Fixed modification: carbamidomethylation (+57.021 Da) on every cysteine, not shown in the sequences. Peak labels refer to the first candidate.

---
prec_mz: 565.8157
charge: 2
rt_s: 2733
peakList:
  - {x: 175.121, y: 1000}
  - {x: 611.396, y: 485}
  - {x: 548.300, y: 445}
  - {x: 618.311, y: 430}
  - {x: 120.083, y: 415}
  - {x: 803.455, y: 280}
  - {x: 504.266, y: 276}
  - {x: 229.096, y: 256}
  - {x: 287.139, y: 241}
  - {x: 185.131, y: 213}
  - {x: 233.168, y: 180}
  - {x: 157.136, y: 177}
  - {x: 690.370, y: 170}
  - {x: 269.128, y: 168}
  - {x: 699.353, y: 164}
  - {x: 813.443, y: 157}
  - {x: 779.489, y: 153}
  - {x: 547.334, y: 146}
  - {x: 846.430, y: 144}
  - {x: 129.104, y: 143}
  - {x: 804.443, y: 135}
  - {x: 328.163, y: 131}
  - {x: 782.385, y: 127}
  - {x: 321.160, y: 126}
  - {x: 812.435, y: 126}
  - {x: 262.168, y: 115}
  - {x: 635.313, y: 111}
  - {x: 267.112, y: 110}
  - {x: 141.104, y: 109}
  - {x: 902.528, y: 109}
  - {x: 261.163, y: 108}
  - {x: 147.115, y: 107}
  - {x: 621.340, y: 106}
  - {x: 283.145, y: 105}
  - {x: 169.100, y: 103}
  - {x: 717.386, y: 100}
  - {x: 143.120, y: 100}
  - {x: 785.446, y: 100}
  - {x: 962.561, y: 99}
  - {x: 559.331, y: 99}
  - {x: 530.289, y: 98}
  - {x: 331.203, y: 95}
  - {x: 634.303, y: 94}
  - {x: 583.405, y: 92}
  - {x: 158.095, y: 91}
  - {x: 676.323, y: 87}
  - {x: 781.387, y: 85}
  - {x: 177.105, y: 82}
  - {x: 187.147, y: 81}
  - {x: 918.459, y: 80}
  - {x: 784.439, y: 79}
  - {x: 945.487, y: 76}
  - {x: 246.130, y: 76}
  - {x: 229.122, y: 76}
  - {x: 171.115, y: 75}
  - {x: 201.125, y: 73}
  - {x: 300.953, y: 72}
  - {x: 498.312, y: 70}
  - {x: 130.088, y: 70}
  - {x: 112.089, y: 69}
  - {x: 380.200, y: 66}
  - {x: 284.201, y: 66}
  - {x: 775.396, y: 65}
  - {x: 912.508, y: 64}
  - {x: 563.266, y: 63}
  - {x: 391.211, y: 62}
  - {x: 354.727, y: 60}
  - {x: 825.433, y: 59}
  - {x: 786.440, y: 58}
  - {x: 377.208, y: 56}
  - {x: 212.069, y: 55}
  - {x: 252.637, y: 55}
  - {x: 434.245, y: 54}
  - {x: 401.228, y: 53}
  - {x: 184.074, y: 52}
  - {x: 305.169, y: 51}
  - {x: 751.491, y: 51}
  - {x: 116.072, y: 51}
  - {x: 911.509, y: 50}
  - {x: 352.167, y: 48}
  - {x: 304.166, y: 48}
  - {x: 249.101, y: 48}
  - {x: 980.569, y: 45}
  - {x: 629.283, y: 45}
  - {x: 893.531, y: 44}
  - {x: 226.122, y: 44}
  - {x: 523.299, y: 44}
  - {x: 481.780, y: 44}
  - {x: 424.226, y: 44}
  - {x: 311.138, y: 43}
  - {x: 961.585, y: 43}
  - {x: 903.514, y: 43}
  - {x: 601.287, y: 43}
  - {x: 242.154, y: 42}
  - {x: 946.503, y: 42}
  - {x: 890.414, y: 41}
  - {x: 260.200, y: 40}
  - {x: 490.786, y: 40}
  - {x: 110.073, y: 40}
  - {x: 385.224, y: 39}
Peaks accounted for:
m/z 175.121: y1 +R
m/z 559.331: y5
m/z 690.370: y6 +M
m/z 803.455: y7 +L
m/z 902.528: y8 +V
m/z 229.096: b2 +NN
m/z 328.163: b3 +V
m/z 158.095: y1-17
m/z 785.446: y7-18
m/z 212.069: b2-17
m/z 311.138: b3-17
m/z 424.226: b4-17
m/z 112.089: imm R-17
Peptide matches:
  NNVLMLEAAR [0.90]
Calculated monoisotopic mass: 1129.5914 Da; Precursor mass error: +22.5 ppm; Cleavages seen: 5 of 9; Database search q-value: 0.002; Taxon: Carnobacterium maltaromaticum; Measured neutral mass: 1129.617 Da

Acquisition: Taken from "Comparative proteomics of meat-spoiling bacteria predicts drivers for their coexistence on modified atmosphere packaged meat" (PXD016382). Experimental condition: material: bacterial cells; medium: meat simulation medium; time: exponential growth phase. enzyme=trypsin. Tandem mass spectra were obtained on Q Exactive HF-X by means of HCD fragmentation.